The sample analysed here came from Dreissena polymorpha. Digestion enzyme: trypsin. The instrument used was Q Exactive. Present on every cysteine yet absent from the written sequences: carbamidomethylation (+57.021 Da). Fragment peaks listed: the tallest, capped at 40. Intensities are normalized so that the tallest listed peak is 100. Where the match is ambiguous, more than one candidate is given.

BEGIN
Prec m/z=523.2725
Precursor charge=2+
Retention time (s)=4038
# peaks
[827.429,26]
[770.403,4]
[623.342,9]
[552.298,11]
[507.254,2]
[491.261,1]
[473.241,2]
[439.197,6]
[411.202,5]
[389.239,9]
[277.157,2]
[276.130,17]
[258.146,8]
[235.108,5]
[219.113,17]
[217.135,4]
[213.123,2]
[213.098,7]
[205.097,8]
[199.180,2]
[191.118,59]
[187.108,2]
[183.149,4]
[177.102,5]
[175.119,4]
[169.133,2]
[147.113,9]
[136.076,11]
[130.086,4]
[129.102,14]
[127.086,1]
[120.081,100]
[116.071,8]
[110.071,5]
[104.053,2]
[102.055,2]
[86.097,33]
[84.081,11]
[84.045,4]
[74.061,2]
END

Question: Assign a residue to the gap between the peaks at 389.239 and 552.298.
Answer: Gap of 163.059 observed, consistent with residue mass 163.063 for tyrosine (Y).

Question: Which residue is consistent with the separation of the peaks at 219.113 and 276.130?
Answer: Observed 57.017, residue mass 57.021, matched to glycine (G).

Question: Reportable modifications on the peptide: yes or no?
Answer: None.

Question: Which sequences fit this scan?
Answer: AFGFAYLEK - 0.99

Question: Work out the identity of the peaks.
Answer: 84.045 imm(E-H2O), 84.081 imm(K-NH3), 86.097 imm(L/I), 102.055 imm(E), 120.081 imm(F), 129.102 y1-H2O+, 130.086 y1-NH3+, 136.076 imm(Y), 147.113 y1+, 177.102 FG-CO internal, 191.118 a2+, 205.097 FG internal, 219.113 b2+, 235.108 AY internal, 258.146 y2-H2O+, 276.130 b3+, 277.157 YL internal, 389.239 y3+, 439.197 GFAY internal, 552.298 y4+, 623.342 y5+, 770.403 y6+, 827.429 y7+

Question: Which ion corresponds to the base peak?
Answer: The peak at m/z 120.081 is assigned to imm(F), which represents the immonium ion of phenylalanine.

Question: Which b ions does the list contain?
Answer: b2 and b3.